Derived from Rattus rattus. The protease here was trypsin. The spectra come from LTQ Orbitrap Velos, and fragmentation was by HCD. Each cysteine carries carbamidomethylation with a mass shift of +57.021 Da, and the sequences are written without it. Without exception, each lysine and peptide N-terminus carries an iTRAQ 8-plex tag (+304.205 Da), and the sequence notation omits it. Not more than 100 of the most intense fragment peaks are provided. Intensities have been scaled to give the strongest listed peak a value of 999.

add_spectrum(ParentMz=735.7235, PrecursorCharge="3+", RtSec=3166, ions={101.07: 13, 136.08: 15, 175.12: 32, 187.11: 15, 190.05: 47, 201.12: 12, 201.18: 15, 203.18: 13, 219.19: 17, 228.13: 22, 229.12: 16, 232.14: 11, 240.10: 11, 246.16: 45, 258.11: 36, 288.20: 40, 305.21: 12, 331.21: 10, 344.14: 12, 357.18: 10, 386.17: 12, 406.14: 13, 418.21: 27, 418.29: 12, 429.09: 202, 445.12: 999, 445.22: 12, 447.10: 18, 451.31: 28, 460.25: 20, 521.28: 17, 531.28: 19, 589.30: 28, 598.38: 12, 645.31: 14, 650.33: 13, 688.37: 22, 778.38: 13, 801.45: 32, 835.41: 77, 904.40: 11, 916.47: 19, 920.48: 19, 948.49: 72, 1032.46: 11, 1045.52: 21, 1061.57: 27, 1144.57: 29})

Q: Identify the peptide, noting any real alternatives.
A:
#1 TDEQGLIVEDLVEEVGR | secure, 99%

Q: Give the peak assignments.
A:
- 175.12: y1
- 232.14: y2
- 331.21: y3
- 460.25: y4
- 589.30: y5
- 688.37: y6
- 801.45: y7
- 916.47: y8
- 1045.52: y9
- 1144.57: y10
- 521.28: b2
- 650.33: b3
- 778.38: b4
- 835.41: b5
- 948.49: b6
- 1061.57: b7
- 344.14: internal VED
- 101.07: immonium Q
- 305.21: whole tag

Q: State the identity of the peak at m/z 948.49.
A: The peak at m/z 948.49 is the ion b6, which here means the first 6 residues (TDEQGL), charge 1+.

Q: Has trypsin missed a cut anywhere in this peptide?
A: None.

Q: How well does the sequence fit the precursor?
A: By calculation the m/z is 735.7232, which means an error of +0.3 ppm.

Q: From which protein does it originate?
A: Ras GTPase-activating protein 1 (Rasa1, P50904, Rattus norvegicus), residues 316 to 332.